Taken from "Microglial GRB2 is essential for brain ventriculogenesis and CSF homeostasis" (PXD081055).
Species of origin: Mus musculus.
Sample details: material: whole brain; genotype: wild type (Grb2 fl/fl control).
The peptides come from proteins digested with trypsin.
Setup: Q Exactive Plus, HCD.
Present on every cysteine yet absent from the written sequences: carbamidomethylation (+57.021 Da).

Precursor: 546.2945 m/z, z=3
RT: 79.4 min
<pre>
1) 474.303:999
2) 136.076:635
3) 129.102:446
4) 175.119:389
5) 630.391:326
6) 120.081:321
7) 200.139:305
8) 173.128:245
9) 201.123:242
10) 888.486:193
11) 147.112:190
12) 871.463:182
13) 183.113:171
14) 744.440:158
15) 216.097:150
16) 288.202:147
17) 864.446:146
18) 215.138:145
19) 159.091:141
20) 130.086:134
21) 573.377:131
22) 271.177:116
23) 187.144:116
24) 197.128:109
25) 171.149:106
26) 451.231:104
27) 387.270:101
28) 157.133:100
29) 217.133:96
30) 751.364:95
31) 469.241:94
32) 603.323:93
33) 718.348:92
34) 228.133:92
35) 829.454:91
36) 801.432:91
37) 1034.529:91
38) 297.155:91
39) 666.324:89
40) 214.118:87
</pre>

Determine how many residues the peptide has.
16 amino acid residues.

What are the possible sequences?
{"VTVNTAYGSNGVSVLR": 0.99}

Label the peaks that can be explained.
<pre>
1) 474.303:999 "y4"
2) 136.076:635 "Imm-Y"
3) 129.102:446 "unassigned"
4) 175.119:389 "y1"
5) 630.391:326 "y6"
6) 120.081:321 "unassigned"
7) 200.139:305 "unassigned"
8) 173.128:245 "a2"
9) 201.123:242 "b2"
10) 888.486:193 "y9"
11) 147.112:190 "unassigned"
12) 871.463:182 "y9-NH3"
13) 183.113:171 "b2-H2O"
14) 744.440:158 "y7"
15) 216.097:150 "NT internal"
16) 288.202:147 "y2"
17) 864.446:146 "unassigned"
18) 215.138:145 "unassigned"
19) 159.091:141 "unassigned"
20) 130.086:134 "unassigned"
21) 573.377:131 "y5"
22) 271.177:116 "y2-NH3"
23) 187.144:116 "unassigned"
24) 197.128:109 "unassigned"
25) 171.149:106 "unassigned"
26) 451.231:104 "unassigned"
27) 387.270:101 "y3"
28) 157.133:100 "unassigned"
29) 217.133:96 "unassigned"
30) 751.364:95 "unassigned"
31) 469.241:94 "unassigned"
32) 603.323:93 "y12-H2O 2+"
33) 718.348:92 "unassigned"
34) 228.133:92 "unassigned"
35) 829.454:91 "unassigned"
36) 801.432:91 "unassigned"
37) 1034.529:91 "y10-NH3"
38) 297.155:91 "unassigned"
39) 666.324:89 "unassigned"
40) 214.118:87 "VN internal"
</pre>

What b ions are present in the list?
b2.